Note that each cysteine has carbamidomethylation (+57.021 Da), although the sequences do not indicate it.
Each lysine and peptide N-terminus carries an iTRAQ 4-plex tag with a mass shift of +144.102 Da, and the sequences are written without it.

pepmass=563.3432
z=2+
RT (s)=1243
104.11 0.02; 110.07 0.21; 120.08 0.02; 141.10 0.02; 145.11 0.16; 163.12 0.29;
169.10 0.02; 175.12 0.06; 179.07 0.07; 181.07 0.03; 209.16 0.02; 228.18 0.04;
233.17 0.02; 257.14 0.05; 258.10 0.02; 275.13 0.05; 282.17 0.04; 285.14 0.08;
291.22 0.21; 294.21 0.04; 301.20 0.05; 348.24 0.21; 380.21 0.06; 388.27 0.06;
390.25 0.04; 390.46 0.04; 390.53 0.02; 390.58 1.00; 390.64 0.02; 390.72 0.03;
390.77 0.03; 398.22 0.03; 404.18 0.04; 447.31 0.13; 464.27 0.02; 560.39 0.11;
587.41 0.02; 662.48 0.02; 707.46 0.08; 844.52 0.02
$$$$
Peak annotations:
| m/z | ion |
|---|---|
| 291.22 | y1 |
| 348.24 | y2 |
| 447.31 | y3 |
| 560.39 | y4 |
| 707.46 | y5 |
| 844.52 | y6 |
| 282.17 | b1 |
| 398.22 | internal HFL |
| 110.07 | imm(H) |
| 120.08 | imm(F) |
| 145.11 | cleaved tag |
ID: HHFLVGK
Match probability: 99%
Molecular formula: C48[13C]6H84N14[15N]2O10; Calculated monoisotopic mass: 1124.6698 Da; Share of listed intensity explained: 35%; Protein: UPF0489 protein C5orf22 (C5orf22, Q49AR2); Species: Homo sapiens; Precursor neutral mass: 1124.672 Da; Order not fixed by the main ion series: none

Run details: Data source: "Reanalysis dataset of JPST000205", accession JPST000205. Species of origin: Homo sapiens. The sample: strain: HCT116; material: cells; health: colorectal cancer; itraq mix: metastatic clone (116, 117) vs non-metastatic parent clone (114, 115). The digest was prepared with trypsin. Instrument for these spectra: LTQ Orbitrap Velos.